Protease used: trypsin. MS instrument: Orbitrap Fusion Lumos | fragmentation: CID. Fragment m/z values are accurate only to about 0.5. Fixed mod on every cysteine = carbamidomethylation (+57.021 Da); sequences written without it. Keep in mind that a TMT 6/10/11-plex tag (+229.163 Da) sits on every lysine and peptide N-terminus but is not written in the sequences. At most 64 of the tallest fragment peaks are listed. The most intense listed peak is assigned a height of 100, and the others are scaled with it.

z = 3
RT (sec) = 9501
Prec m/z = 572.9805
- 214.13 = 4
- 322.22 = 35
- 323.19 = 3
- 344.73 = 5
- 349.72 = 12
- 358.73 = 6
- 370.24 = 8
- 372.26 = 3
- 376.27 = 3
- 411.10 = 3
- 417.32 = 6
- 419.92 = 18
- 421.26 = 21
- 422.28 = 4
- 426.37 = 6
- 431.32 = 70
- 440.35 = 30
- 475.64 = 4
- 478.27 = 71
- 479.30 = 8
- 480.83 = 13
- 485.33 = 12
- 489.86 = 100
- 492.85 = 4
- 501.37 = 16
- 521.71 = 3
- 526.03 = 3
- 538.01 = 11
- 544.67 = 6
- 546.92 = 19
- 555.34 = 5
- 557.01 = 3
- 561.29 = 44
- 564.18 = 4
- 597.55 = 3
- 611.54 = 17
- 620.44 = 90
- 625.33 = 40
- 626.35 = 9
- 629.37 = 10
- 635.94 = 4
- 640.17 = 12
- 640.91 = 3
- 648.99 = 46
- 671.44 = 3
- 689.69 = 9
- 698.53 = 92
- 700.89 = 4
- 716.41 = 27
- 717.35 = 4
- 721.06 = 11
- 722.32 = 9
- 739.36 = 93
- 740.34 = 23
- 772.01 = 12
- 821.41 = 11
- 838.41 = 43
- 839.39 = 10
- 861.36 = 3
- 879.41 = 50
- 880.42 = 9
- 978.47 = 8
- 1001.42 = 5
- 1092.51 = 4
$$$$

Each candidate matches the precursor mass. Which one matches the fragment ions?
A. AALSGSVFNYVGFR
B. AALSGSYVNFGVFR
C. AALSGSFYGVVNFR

Candidate B.

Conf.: almost certain
Peak identities: {"y(2)": 322.22, "y(3)": 421.26, "y(4)": 478.27, "y(5)": 625.33, "y(6)": 739.36, "y(6)^2": 370.24, "y(7)": 838.41, "y(7)^2": 419.92, "y(8)": 1001.42, "y(8)^2": 501.37, "y(9)^2": 544.67, "b(2)": 372.26, "b(3)": 485.33, "b(5)": 629.37, "b(6)": 716.41, "b(7)": 879.41, "b(7)^2": 440.35, "b(8)": 978.47, "b(8)^2": 489.86, "b(9)": 1092.51, "b(9)^2": 546.92, "b(10)^2": 620.44, "b(11)^2": 648.99, "b(12)^2": 698.53, "b(13)^2": 772.01, "y(6)-NH3": 722.32, "y(7)-NH3": 821.41, "b(7)-H2O^2": 431.32, "b(8)-H2O^2": 480.83, "b(9)-H2O^2": 538.01, "b(10)-H2O^2": 611.54, "y(3) 13C": 422.28, "y(4) 13C": 479.30, "y(5) 13C": 626.35, "b(6) 13C": 717.35, "y(6) 13C": 740.34, "y(7) 13C": 839.39, "b(7) 13C": 880.42}